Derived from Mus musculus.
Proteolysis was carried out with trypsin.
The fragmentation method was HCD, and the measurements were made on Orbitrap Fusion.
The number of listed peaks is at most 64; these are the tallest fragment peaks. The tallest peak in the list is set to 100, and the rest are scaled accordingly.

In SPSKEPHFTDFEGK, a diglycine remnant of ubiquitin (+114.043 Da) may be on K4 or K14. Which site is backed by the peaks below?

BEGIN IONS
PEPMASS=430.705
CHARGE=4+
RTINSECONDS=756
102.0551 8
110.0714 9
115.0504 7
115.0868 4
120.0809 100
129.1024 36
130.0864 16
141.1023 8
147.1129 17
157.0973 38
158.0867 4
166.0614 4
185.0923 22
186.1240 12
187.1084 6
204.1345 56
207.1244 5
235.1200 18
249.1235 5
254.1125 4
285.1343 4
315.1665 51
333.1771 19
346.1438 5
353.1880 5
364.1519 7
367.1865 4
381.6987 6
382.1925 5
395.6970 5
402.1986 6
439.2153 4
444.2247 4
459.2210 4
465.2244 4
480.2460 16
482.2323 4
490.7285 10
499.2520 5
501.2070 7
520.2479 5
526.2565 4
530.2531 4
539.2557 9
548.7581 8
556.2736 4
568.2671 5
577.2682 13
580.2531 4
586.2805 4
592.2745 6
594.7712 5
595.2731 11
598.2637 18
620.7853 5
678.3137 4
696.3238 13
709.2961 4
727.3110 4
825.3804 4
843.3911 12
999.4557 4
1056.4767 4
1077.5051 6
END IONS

For y1+ at 147.1129, y2+ at 204.1345 and y3+ at 333.1771, K4 gives a match and placement on K14 gives none. K4 is the modified position, so the peptide reads SPSK(gg)EPHFTDFEGK.

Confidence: high, 99%
Ion assignments: 147.1129 [y1+ +K]; 204.1345 [y2+ +G]; 333.1771 [y3+ +E]; 480.2460 [y4+ +F]; 595.2731 [y5+ +D]; 696.3238 [y6+ +T]; 843.3911 [y7+ +F]; 490.7285 [y8++ +H]; 1077.5051 [y9+ +P]; 539.2557 [y9++]; 185.0923 [b2+ +SP]; 439.2153 [b7++]; 620.7853 [b10++ +FTD]; 129.1024 [y1-H2O+]; 130.0864 [y1-NH3+]; 186.1240 [y2-H2O+]; 187.1084 [y2-NH3+]; 315.1665 [y3-H2O+]; 158.0867 [y3-H2O++]; 577.2682 [y5-H2O+]; 678.3137 [y6-H2O+]; 825.3804 [y7-H2O+]; 530.2531 [y9-H2O++]; 594.7712 [y10-H2O++]; 254.1125 [b3-H2O+]; 249.1235 [b4-NH3++]; 157.0973 [a2+]; 207.1244 [int(PH-CO)]; 235.1200 [int(PH)]; 285.1343 [int(HF)]; 364.1519 [int(FTD)]; 459.2210 [int(SK(gg)E)]; 501.2070 [int(HFTD)]; 556.2736 [int(PSK(gg)E)]; 598.2637 [int(PHFTD)]; 102.0551 [imm E]; 110.0714 [imm H]; 120.0809 [imm F]